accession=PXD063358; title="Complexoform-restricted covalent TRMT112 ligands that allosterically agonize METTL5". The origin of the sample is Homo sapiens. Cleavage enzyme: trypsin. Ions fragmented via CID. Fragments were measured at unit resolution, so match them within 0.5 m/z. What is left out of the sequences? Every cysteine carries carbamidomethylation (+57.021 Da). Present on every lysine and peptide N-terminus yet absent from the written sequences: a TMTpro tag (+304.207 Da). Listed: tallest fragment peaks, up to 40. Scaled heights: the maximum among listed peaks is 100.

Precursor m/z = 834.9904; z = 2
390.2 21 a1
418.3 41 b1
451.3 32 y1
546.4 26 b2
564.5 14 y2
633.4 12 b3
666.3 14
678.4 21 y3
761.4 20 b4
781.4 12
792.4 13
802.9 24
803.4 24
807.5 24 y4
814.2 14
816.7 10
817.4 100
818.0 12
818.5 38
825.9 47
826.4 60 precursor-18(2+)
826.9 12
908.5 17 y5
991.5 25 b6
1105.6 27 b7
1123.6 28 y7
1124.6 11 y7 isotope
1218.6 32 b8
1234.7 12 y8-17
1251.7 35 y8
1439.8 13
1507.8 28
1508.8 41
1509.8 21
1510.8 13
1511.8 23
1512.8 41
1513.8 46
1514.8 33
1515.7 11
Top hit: LQSQTENLK 99%
Modified residues: only the fixed ones
Chemical formula: C60[13C]14H127N15[15N]4O23
Theoretical neutral mass: 1667.9703 Da
Mass error: -2.4 ppm
Cleavages seen: 8 of 8
From protein: Keratin, type II cytoskeletal 78 (KRT78, Q8N1N4)
Position in protein: 339-347
Species: Homo sapiens
Order not fixed by the main ion series: none